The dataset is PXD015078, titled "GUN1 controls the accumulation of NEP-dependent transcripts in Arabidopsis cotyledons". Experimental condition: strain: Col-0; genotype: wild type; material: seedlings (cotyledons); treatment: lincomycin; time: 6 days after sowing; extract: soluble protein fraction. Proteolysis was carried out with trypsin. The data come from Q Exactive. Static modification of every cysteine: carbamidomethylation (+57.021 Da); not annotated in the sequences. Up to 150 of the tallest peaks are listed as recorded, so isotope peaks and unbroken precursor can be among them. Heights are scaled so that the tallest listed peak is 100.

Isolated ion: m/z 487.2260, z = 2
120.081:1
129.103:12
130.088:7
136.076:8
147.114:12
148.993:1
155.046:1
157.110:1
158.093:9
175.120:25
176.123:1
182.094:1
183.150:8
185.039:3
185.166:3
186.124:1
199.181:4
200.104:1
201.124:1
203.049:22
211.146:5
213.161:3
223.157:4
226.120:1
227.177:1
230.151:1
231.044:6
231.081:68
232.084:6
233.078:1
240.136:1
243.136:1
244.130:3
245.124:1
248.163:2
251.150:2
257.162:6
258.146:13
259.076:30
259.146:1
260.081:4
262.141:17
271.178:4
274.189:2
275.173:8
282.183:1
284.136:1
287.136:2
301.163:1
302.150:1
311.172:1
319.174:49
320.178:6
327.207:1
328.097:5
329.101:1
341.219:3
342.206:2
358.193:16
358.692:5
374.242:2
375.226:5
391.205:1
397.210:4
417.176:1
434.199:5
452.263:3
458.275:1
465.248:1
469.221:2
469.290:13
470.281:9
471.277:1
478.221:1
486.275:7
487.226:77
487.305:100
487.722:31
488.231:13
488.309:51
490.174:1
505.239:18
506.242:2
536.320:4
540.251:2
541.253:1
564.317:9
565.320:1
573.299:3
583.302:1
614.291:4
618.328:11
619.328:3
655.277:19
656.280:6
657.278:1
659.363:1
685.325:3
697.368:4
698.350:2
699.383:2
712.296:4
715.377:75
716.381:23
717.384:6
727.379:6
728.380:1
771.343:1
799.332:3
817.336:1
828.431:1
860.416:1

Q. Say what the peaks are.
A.
ion	m/z
y1 +R	175.12
y3 +GS	319.17
y4 +D	434.20
y5 +A	505.24
y6 +L	618.33
y7 +P	715.38
y7(2+)	358.19
b2 +M[Oxidation]E[Dehydrated]	259.08
b5 +PLA	540.25
b6 +D	655.28
b7 +G	712.30
b8 +S	799.33
y1-H2O	157.11
y1-NH3	158.09
y2-NH3	245.12
y3-H2O	301.16
y3-NH3	302.15
y4-NH3	417.18
y7-H2O	697.37
y7-NH3	698.35
a2	231.08
a8	771.34
prec-H2O(2+)	478.22
prec(2+)	487.23
internal-PL-CO	183.15
internal-PL	211.15
internal-PLA	282.18
internal-PLAD	397.21
y1 M+1	176.12
a2 M+1	232.08
b2 M+1	260.08
y3 M+1	320.18
y7(2+) M+1	358.69
y5 M+1	506.24
b5 M+1	541.25
y6 M+1	619.33
b6 M+1	656.28
b6 M+2	657.28
y7 M+1	716.38
y7 M+2	717.38

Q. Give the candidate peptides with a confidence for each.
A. M[Oxidation]E[Dehydrated]PLADGSR (0.90)

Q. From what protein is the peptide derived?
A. Glutamate synthase 1 [NADH], chloroplastic (GLT1, Q9LV03), residues 1054 to 1062; it is shared, with other genes numbering 2.